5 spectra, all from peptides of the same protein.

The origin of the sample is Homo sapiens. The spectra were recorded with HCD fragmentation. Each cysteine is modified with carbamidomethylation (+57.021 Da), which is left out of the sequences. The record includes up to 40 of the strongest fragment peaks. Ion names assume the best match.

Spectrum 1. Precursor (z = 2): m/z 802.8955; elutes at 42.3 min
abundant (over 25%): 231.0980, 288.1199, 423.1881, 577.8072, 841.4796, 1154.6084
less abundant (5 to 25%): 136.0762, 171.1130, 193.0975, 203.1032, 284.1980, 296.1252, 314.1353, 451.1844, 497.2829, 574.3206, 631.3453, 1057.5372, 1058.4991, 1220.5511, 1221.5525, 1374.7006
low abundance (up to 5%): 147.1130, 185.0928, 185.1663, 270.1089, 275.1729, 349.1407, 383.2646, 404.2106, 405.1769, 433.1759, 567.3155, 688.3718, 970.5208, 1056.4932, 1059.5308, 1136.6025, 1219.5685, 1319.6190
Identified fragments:
147.1130  y(1)+ +K
275.1729  y(2)+ +Q
404.2106  y(3)+ +E
574.3206  y(5)+ +GL
631.3453  y(6)+ +G
841.4796  y(8)+ +PL
970.5208  y(9)+ +E
1154.6084  y(11)+ +PS
577.8072  y(11)++
1374.7006  y(13)+ +GY
231.0980  b(2)+ +TE
288.1199  b(3)+ +G
451.1844  b(4)+ +Y
1136.6025  y(11)-H2O+
270.1089  b(3)-H2O+
433.1759  b(4)-H2O+
203.1032  a(2)+
423.1881  a(4)+
171.1130  int LG
185.0928  int PS
296.1252  int PSE-H2O
314.1353  int PSE
405.1769  int GYPS
567.3155  int PLGGLE
136.0762  imm. Y
Candidates, best first:
1. TEGYPSEPLGGLEQK, confident, 99%

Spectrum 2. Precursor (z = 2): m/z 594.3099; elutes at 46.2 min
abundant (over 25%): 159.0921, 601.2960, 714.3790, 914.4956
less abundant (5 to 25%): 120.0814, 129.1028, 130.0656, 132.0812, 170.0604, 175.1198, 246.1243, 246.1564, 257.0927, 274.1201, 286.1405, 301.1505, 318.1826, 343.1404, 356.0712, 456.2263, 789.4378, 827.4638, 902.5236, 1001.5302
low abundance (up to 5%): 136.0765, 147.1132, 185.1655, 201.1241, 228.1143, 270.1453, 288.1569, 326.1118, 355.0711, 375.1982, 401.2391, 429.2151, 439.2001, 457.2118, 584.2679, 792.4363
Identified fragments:
175.1198  y(1)+ +R
246.1564  y(2)+ +A
375.1982  y(3)+ +E
601.2960  y(5)+ +PE
301.1505  y(5)++
714.3790  y(6)+ +L
827.4638  y(7)+ +L
914.4956  y(8)+ +S
1001.5302  y(9)+ +S
274.1201  b(2)+ +WS
584.2679  y(5)-NH3+
343.1404  b(3)-H2O+
456.2263  b(4)-H2O+
246.1243  a(2)+
201.1241  int SL
270.1453  int SSL-H2O
288.1569  int SSL
401.2391  int SSLL
159.0921  imm. W
Candidates, best first:
1. WSSLLPEEAR, confident, 99%

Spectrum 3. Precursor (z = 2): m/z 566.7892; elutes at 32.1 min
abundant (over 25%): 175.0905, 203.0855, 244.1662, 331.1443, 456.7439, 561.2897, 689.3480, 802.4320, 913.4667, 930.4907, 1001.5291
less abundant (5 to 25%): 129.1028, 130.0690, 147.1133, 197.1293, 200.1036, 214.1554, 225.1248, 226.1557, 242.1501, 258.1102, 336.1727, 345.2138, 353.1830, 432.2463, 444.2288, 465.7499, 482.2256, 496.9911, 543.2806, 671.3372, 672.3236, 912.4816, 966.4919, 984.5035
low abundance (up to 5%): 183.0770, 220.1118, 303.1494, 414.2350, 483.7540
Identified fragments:
147.1133  y(1)+ +K
244.1662  y(2)+ +P
345.2138  y(3)+ +T
432.2463  y(4)+ +S
561.2897  y(5)+ +E
689.3480  y(6)+ +Q
802.4320  y(7)+ +L
930.4907  y(8)+ +Q
465.7499  y(8)++
1001.5291  y(9)+ +A
203.0855  b(2)+ +MA
331.1443  b(3)+ +Q
444.2288  b(4)+ +L
129.1028  y(1)-H2O+
226.1557  y(2)-H2O+
414.2350  y(4)-H2O+
543.2806  y(5)-H2O+
671.3372  y(6)-H2O+
672.3236  y(6)-NH3+
336.1727  y(6)-H2O++
912.4816  y(8)-H2O+
913.4667  y(8)-NH3+
456.7439  y(8)-H2O++
984.5035  y(9)-NH3+
175.0905  a(2)+
303.1494  a(3)+
200.1036  int AQ
214.1554  int QL-CO
242.1501  int QL
258.1102  int QE
Candidates, best first:
1. MAQLQESTPK, confident, 99%

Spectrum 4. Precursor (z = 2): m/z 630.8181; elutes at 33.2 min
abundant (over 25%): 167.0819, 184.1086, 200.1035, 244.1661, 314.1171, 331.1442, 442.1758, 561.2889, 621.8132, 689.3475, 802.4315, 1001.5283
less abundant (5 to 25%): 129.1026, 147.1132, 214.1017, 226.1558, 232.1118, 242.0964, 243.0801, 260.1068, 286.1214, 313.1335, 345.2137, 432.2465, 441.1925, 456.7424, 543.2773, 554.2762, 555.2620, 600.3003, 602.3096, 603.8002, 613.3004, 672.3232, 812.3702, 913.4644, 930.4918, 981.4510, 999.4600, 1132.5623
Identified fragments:
147.1132  y(1)+ +K
244.1661  y(2)+ +P
345.2137  y(3)+ +T
432.2465  y(4)+ +S
561.2889  y(5)+ +E
689.3475  y(6)+ +Q
802.4315  y(7)+ +L
930.4918  y(8)+ +Q
1001.5283  y(9)+ +A
1132.5623  y(10)+ +M
260.1068  b(2)+ +QM
331.1442  b(3)+ +A
129.1026  y(1)-H2O+
226.1558  y(2)-H2O+
543.2773  y(5)-H2O+
672.3232  y(6)-NH3+
913.4644  y(8)-NH3+
456.7424  y(8)-H2O++
242.0964  b(2)-H2O+
243.0801  b(2)-NH3+
313.1335  b(3)-H2O+
314.1171  b(3)-NH3+
441.1925  b(4)-H2O+
442.1758  b(4)-NH3+
554.2762  b(5)-H2O+
555.2620  b(5)-NH3+
812.3702  b(7)-NH3+
999.4600  b(9)-H2O+
232.1118  a(2)+
621.8132  p-H2O++
200.1035  int AQ
Candidates, best first:
1. QMAQLQESTPK, confident, 99%

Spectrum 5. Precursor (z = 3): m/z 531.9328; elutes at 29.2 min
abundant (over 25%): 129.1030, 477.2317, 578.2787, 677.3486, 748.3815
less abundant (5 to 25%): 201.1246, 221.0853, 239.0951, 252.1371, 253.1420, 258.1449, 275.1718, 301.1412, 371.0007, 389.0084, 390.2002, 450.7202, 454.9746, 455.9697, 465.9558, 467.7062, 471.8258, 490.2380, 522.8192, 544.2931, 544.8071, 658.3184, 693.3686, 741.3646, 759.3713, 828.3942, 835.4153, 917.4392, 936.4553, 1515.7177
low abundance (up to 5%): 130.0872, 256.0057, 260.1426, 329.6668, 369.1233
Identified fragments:
275.1718  y(2)+ +QK
390.2002  y(3)+ +D
477.2317  y(4)+ +S
578.2787  y(5)+ +T
677.3486  y(6)+ +V
748.3815  y(7)+ +A
835.4153  y(8)+ +S
936.4553  y(9)+ +T
260.1426  b(2)+ +MK
490.2380  b(4)+ +ET
658.3184  b(6)+ +PA
329.6668  b(6)++
759.3713  b(7)+ +T
917.4392  b(9)+ +SA
129.1030  y(1)-H2O+
130.0872  y(1)-NH3+
258.1449  y(2)-NH3+
741.3646  b(7)-H2O+
828.3942  b(8)-H2O+
201.1246  int VT
Candidates, best first:
1. MKETPATSAVTSDQK, confident, 99%

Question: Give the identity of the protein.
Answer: Protein FAM234B (FAM234B, A2RU67).

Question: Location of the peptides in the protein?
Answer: TEGYPSEPLGGLEQK (79-93), WSSLLPEEAR (198-207), MKETPATSAVTSDQK (477-491), QMAQLQESTPK (590-600), MAQLQESTPK (591-600).

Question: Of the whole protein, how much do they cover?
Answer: 8% coverage, from 51 of 622 residues.